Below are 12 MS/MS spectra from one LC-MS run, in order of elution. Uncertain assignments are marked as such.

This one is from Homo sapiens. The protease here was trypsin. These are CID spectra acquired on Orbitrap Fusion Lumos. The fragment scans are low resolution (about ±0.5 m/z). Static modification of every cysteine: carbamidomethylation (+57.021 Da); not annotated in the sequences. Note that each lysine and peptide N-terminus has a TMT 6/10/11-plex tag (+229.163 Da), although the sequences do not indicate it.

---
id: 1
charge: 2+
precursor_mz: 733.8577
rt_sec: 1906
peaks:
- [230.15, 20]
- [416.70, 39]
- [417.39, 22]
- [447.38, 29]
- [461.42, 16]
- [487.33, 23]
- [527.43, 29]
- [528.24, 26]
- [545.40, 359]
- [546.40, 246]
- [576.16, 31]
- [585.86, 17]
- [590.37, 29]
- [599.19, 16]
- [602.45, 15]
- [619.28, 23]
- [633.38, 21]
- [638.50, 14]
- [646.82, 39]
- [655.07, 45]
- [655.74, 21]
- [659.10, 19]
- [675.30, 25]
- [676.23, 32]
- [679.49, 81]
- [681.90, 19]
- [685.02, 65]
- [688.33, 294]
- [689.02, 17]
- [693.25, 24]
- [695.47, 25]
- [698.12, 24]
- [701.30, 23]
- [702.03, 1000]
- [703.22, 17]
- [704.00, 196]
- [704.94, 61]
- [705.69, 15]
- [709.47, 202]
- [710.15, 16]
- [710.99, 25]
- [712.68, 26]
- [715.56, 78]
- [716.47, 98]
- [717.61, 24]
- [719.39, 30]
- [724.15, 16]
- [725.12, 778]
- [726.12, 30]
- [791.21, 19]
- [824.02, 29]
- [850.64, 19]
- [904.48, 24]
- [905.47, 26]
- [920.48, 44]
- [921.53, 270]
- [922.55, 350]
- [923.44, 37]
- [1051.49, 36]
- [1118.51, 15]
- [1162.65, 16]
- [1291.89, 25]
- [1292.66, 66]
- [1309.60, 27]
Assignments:
y4	545.40
y7	920.48
b2	546.40
b3	675.30
b5	921.53
y4-H2O	527.43
b5-NH3	904.48
First choice: CREMDEQIR via the M+1 peak
Match probability: 90%
Modifications: only the fixed ones | Formula: C55[13C]4H101N18[15N]O20S2

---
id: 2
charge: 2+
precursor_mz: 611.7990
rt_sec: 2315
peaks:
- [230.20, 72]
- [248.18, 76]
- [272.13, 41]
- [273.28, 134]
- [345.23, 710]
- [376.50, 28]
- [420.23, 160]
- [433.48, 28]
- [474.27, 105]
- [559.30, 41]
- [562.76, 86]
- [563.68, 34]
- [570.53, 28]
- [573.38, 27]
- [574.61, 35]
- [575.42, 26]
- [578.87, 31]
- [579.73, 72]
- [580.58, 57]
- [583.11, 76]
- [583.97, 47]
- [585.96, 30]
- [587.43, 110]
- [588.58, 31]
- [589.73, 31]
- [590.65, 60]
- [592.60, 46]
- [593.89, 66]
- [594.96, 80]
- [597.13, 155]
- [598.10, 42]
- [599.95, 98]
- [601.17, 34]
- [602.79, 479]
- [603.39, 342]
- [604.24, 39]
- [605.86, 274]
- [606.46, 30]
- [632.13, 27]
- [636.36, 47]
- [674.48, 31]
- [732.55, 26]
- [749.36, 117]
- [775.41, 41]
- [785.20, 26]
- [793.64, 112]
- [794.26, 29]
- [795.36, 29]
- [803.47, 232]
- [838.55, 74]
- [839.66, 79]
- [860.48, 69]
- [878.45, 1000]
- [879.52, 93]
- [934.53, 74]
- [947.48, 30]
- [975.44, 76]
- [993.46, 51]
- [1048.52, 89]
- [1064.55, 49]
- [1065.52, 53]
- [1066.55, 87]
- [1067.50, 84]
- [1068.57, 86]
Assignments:
y3	420.23
y5	636.36
y6	749.36
y7	878.45
b1	345.23
b2	474.27
b3	587.43
b4	674.48
b5	803.47
b6	934.53
b7	1048.52
y2-NH3	272.13
y7-H2O	860.48
a3	559.30
a5	775.41
precursor-H2O++	602.79
b3 isotope	588.58
y7 isotope	879.52
First choice: N(deam)EISEMNR
Match probability: 99%
Modifications: deamidation on N1 | Formula: C46[13C]4H84N13[15N]O19S | Mass error: -2.3 ppm | Protein match: Keratin, type II cytoskeletal 7 (KRT7, P08729)

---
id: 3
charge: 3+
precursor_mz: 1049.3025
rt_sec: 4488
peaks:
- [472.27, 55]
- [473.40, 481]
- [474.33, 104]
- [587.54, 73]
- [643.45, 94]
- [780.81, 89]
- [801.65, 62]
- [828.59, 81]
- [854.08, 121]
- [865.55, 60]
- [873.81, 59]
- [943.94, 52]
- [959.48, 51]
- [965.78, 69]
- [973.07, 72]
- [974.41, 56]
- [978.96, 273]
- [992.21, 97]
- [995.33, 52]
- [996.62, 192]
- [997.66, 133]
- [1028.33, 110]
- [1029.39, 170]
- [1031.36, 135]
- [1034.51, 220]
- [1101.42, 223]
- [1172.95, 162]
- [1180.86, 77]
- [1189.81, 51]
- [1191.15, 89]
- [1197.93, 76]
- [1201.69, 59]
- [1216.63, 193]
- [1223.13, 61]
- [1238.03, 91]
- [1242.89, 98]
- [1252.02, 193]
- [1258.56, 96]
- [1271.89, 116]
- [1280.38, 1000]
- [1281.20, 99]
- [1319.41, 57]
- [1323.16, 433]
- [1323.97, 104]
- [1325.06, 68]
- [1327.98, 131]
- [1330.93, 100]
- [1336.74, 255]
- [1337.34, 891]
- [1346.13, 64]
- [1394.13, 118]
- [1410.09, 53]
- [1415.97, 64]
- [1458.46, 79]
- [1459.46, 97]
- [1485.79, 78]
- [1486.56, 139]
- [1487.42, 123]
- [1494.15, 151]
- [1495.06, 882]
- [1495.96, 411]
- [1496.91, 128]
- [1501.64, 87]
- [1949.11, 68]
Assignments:
y2	473.40
y4	643.45
y6	801.65
y8	959.48
y10	1189.81
y12	1415.97
y18++	974.41
y20++	1101.42
b1	587.54
b4	1197.93
b8++	780.81
b10++	865.55
b12++	978.96
b16++	1172.95
b17++	1216.63
b18++	1252.02
b19+++	854.08
b20++	1336.74
b4-NH3	1180.86
b18-H2O++	1242.89
b20-H2O++	1327.98
b13-H2O++ or b13-NH3++	1034.51
y2 isotope	474.33
First choice: KKPRPPPALGPEETSASAGLPK via the M+1 peak
Match probability: 99%
Modifications: only the fixed ones | Formula: C131[13C]16H246N32[15N]4O38 | Protein match: Protein SET (SET, Q01105)

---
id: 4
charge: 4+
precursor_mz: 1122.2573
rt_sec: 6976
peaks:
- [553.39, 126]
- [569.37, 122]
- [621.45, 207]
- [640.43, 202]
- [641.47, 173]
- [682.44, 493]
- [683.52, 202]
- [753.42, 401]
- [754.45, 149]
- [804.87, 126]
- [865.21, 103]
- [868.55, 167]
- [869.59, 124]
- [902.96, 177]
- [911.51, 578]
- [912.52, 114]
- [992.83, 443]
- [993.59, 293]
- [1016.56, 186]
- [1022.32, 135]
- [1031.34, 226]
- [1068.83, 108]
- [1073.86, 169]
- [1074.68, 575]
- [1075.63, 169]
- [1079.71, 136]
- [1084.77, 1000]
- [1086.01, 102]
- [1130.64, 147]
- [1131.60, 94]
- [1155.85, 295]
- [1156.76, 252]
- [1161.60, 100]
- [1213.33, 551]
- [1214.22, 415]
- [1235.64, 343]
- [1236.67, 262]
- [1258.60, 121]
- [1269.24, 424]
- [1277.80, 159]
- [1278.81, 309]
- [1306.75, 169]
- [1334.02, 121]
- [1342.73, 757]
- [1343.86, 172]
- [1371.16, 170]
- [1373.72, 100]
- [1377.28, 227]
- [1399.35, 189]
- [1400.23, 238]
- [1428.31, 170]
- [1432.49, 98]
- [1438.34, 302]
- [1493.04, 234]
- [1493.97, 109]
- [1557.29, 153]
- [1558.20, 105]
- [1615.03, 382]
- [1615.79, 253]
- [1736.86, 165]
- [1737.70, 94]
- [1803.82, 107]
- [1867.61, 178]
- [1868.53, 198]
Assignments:
y4	553.39
y5	640.43
y6	753.42
y7	868.55
y9	1130.64
y10	1258.60
y11	1373.72
y18++	1031.34
y27+++	1084.77
y33+++	1306.75
b3	569.37
b4	682.44
b9	1235.64
b14++	911.51
b16++	1074.68
b18++	1213.33
b20++	1342.73
b21++	1371.16
b23++	1428.31
b25++	1557.29
b26++	1615.03
b30++	1867.61
b35+++	1438.34
b14-H2O	1803.82
b15++ or y25-H2O+++	992.83
y32+++ or b19-H2O++	1269.24
b24++ or b11	1493.04
b4 isotope	683.52
y6 isotope	754.45
y9 isotope	1131.60
b9 isotope	1236.67
First choice: EPLLPPEDDTRDN(deam)VYYYDEEGGGEEDQDFDLSQLHR
Match probability: 70%

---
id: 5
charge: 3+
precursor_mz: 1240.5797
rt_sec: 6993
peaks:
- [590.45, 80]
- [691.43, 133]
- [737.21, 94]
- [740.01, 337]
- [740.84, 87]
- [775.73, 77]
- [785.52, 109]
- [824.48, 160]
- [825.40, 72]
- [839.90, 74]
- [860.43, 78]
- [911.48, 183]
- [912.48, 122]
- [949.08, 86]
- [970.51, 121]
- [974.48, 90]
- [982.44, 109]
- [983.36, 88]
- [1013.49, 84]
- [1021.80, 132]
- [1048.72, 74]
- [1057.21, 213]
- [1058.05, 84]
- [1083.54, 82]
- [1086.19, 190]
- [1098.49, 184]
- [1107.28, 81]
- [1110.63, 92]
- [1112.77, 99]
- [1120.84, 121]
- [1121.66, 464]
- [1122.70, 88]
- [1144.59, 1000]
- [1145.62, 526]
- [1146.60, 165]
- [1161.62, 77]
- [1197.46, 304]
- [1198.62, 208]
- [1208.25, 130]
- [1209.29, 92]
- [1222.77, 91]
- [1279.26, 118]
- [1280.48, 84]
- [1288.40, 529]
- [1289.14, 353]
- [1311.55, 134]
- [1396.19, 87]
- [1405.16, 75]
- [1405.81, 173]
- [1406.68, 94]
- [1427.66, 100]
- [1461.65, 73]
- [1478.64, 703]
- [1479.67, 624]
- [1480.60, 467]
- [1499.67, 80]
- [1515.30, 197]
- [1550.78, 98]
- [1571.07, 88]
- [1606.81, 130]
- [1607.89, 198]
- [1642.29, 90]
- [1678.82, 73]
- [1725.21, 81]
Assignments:
y7	824.48
y8	911.48
y9	982.44
y10	1110.63
y11	1197.46
y14	1478.64
y14++	740.01
y15++	775.73
y16	1606.81
y17++	839.90
y26++	1288.40
b4	590.45
b5	691.43
b8	974.48
b10	1144.59
b13	1427.66
b15++	785.52
b19++	1021.80
b20++	1057.21
b28++	1405.16
b32++	1571.07
y14-NH3	1461.65
y26-H2O++	1279.26
b9-H2O	1013.49
y7 isotope	825.40
y8 isotope	912.48
b10 isotope	1145.62
y11 isotope	1198.62
y14 isotope	1479.67
First choice: SEGSTPADGLPGEAAEDDLAGAPALSQASSGTCFPR via the M+1 peak
Match probability: 40%
Competing matches: SEGSTPADGLPGEAAEDDLAGAPALSQ(deam)ASSGTCFPR - 35%

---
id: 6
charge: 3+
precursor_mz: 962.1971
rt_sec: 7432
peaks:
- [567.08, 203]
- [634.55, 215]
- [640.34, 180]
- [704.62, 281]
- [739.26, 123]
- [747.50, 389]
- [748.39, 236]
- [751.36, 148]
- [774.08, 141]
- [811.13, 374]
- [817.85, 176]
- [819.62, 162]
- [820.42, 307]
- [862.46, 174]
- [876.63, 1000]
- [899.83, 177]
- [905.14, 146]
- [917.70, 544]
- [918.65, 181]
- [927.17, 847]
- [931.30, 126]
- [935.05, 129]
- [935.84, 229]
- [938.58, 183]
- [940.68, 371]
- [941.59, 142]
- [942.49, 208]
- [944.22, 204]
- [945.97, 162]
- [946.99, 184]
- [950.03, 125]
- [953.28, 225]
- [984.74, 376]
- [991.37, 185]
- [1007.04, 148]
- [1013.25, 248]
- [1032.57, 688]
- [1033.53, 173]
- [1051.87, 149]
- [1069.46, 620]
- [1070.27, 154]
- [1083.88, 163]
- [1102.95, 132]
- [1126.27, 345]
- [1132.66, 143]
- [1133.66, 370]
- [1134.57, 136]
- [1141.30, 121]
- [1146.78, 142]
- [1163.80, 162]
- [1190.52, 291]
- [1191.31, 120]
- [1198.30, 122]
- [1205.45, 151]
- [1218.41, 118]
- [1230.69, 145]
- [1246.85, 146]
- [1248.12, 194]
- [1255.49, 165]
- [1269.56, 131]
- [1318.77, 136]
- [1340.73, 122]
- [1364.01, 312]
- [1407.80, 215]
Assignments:
y4	747.50
y6	917.70
y7	1032.57
y8	1133.66
y9	1246.85
b6	819.62
b9	1132.66
b9++	567.08
b11	1407.80
b11++	704.62
b14++	820.42
b15++	876.63
b16++	927.17
b17++	984.74
b18++	1013.25
b19++	1069.46
b22++	1255.49
b14-H2O++	811.13
y3 or b4	634.55
y19++ or b20++	1126.27
y4 isotope	748.39
y6 isotope	918.65
y8 isotope	1134.57
First choice: GPHLANSILFQSSGLTN(deam)GIIEEK
Match probability: 98%
Modifications: deamidation on N17 | Formula: C123[13C]8H212N30[15N]2O40 | Mass error: -1.8 ppm | Protein match: Guanine nucleotide-binding protein-like 3 (GNL3, Q9BVP2)

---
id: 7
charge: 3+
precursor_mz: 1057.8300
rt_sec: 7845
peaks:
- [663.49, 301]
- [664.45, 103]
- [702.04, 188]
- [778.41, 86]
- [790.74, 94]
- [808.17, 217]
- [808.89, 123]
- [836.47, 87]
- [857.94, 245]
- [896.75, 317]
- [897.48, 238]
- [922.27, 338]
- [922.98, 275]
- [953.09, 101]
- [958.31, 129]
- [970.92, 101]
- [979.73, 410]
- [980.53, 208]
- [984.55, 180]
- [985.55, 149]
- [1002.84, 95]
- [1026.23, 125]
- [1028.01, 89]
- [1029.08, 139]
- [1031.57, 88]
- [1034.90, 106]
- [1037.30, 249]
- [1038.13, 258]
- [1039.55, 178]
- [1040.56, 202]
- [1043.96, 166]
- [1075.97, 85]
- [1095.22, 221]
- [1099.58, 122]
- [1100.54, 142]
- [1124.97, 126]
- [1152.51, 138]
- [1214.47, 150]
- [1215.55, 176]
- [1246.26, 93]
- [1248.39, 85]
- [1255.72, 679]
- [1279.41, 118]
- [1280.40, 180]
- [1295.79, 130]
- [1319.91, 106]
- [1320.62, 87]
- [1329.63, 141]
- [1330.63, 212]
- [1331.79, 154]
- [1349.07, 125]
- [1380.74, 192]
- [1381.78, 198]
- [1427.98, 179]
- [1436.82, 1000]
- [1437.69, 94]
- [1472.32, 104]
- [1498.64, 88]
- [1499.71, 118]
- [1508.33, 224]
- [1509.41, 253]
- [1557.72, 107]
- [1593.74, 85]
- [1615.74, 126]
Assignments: none
First choice: no peptide assigned

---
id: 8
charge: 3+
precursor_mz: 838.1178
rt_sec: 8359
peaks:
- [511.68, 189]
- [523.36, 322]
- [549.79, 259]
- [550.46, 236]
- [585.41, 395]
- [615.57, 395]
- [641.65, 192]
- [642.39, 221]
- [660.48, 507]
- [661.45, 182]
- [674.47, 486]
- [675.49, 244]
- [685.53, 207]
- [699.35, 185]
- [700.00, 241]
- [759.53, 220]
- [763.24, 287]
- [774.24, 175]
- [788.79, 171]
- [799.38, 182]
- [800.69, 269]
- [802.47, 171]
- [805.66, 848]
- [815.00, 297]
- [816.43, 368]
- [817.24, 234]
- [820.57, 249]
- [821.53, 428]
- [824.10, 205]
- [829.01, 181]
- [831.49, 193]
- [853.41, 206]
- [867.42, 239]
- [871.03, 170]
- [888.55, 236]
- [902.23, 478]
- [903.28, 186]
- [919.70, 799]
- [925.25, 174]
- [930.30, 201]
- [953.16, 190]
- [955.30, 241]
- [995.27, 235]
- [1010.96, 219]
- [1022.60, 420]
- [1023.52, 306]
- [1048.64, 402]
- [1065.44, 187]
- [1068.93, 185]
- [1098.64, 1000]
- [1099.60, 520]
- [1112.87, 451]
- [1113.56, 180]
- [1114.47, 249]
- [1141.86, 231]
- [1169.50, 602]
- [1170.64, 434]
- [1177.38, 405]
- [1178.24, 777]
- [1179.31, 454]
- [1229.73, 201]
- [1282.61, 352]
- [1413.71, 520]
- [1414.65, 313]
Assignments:
y2	523.36
y3	660.48
y4	759.53
y5	888.55
y7	1098.64
y8	1229.73
y8++	615.57
y11++	774.24
y14++	919.70
y16+++	685.53
b4	674.47
b8	1022.60
b9	1169.50
b9++	585.41
b10	1282.61
b11	1413.71
b16++	995.27
b17++	1068.93
y3 isotope	661.45
b4 isotope	675.49
b8 isotope	1023.52
y7 isotope	1099.60
b9 isotope	1170.64
b11 isotope	1414.65
First choice: VEESGYAGFIMPIEVHFK via the M+1 peak
Match probability: 99%
Modifications: only the fixed ones | Formula: C112[13C]8H181N23[15N]2O31S | Protein match: Protein ENL (MLLT1, Q03111)

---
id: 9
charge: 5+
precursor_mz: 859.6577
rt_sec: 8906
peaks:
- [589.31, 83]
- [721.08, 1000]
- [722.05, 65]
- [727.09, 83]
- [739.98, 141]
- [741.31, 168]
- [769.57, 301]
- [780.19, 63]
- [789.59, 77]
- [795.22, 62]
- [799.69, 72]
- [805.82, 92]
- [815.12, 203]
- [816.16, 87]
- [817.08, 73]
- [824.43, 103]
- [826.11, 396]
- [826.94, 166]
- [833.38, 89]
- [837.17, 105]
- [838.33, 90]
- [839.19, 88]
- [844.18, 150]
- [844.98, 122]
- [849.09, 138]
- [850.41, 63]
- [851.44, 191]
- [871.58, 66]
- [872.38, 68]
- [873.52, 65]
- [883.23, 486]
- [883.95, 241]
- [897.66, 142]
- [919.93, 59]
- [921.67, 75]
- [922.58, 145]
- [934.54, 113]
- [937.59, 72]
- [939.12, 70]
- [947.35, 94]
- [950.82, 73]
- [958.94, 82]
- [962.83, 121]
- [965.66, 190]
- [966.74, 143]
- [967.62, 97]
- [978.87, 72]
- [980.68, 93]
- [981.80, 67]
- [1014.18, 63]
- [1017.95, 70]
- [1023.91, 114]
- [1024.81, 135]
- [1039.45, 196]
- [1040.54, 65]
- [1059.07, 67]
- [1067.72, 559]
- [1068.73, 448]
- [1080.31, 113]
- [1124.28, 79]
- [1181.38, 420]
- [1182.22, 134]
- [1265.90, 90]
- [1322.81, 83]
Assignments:
y11++	815.12
y12++	871.58
y14++	965.66
y16++	1067.72
y17++	1124.28
y18++	1181.38
b11++	769.57
b12++	826.11
b13++	883.23
b16++	1023.91
First choice: FQEHLQLQNLGINPANIGFSTLTMESDKFICIR via the M+1 peak
Match probability: 80%

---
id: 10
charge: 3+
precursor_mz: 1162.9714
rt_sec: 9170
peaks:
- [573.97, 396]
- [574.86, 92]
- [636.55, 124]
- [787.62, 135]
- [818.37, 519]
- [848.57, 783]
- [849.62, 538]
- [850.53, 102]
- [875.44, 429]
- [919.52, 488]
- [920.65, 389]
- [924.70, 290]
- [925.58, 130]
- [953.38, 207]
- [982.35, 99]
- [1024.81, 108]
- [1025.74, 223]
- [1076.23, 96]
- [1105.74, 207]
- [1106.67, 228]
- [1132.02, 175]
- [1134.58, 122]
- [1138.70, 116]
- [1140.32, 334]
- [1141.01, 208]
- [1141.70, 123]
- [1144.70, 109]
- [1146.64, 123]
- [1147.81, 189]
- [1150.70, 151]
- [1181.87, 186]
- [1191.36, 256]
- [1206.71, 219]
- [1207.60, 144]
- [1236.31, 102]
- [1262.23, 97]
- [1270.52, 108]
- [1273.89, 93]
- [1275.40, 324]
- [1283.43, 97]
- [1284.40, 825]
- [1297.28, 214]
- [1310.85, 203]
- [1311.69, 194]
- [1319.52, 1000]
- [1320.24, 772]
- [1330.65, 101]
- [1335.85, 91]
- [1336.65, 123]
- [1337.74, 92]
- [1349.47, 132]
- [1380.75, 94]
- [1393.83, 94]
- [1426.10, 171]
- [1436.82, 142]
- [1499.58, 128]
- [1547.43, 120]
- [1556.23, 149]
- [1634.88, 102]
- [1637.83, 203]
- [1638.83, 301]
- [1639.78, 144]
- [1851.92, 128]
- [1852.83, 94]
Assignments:
y3	636.55
y5	848.57
y6	919.52
y7	1105.74
y8	1206.71
y9	1335.85
y10	1436.82
y13	1637.83
y15	1851.92
b3	787.62
b6	1146.64
b6++	573.97
b10	1634.88
b10++	818.37
b11++	875.44
b14++	982.35
b15++	1025.74
b16++	1076.23
b17++	1141.01
b18++	1191.36
b19++	1284.40
b20++	1319.52
b22++	1426.10
b23++	1499.58
b24++	1556.23
b19-H2O++	1275.40
b20-H2O++	1310.85
y5 isotope	849.62
y8 isotope	1207.60
y15 isotope	1852.83
First choice: SLKPFDFILDN(deam)VGGSTETWAPDFLK via the M+1 peak
Match probability: 80%
Competing matches: SLKPFDFILDNVGGSTETWAPDFLK via the M+2 peak - 5%
Protein match: NAD(P)H oxidoreductase RTN4IP1, mitochondrial (RTN4IP1, Q8WWV3)

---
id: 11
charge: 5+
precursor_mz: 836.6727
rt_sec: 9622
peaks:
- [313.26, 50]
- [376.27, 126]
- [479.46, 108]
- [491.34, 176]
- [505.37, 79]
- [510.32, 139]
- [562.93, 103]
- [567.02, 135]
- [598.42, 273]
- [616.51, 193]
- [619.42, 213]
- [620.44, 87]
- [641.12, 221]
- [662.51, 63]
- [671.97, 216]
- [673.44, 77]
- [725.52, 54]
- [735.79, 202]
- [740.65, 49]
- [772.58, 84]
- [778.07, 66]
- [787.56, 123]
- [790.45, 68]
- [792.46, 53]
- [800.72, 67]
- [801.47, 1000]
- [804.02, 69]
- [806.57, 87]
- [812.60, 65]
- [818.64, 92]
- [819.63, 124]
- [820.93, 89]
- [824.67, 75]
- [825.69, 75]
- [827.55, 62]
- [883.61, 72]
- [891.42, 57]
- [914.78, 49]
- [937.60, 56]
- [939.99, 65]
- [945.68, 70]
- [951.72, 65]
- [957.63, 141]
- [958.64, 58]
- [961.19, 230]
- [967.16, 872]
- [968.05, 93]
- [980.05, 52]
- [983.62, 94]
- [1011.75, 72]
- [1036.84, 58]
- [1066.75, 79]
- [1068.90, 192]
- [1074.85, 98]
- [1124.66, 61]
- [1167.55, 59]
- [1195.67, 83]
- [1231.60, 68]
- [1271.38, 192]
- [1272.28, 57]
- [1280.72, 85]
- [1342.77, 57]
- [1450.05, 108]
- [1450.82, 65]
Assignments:
y1	376.27
y3	619.42
y7	957.63
y7++	479.46
y10	1280.72
y10++	641.12
y11++	819.63
y22+++	983.62
b7++	510.32
b8++	567.02
b9	1231.60
b9++	616.51
b12++	787.56
b15++	980.05
b16++	1036.84
b20++	1271.38
b21++	1450.05
b21+++	967.16
y5-NH3	772.58
y2 or b2	491.34
y3 isotope	620.44
y7 isotope	958.64
First choice: CTDEVNALVLQTQQEIIENLKPLLPAGIQDK via the M+1 peak
Match probability: 90%
Modifications: only the fixed ones | Formula: C176[13C]12H316N43[15N]3O57S | Protein match: Mitofusin-1 (MFN1, Q8IWA4)

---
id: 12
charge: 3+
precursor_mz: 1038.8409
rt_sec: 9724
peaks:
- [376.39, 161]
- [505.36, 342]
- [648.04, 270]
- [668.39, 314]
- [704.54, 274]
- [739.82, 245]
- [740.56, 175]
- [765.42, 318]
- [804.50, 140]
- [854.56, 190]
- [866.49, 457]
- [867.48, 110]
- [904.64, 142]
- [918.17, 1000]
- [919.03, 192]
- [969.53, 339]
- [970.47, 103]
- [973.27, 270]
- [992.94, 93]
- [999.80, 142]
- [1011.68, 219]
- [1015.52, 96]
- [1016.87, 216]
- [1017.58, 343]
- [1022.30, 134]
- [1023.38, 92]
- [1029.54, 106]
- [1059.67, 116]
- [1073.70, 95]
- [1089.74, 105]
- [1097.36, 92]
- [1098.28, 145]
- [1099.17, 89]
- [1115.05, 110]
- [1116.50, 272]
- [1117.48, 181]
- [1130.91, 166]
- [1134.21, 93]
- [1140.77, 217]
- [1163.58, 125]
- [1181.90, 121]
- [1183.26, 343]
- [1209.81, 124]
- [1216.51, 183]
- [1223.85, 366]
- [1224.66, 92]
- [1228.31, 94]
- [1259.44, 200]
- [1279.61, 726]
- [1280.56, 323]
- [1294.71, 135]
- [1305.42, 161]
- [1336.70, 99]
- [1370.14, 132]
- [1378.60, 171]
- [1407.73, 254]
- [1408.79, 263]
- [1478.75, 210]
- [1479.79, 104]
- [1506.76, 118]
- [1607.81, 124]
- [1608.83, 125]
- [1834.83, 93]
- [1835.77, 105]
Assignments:
y1	376.39
y2	505.36
y3	668.39
y4	854.56
y5	969.53
y6	1116.50
y7	1279.61
y8	1378.60
y9	1506.76
b4	765.42
b5	866.49
b9	1294.71
b10	1407.73
b10++	704.54
b11	1478.75
b11++	739.82
b12	1607.81
b12++	804.50
b14	1834.83
b14++	918.17
b15++	999.80
b17++	1130.91
b18++	1223.85
b19++	1305.42
b5 isotope	867.48
y5 isotope	970.47
y6 isotope	1117.48
y7 isotope	1280.56
b10 isotope	1408.79
b11 isotope	1479.79
b12 isotope	1608.83
b14 isotope	1835.77
First choice: CVYITPMEALAEQVYM(ox)DWYEK via the M+1 peak
Match probability: 98%
Modifications: oxidation on M16 | Formula: C136[13C]8H215N27[15N]2O41S3 | Protein match: U5 small nuclear ribonucleoprotein 200 kDa helicase (SNRNP200, O75643)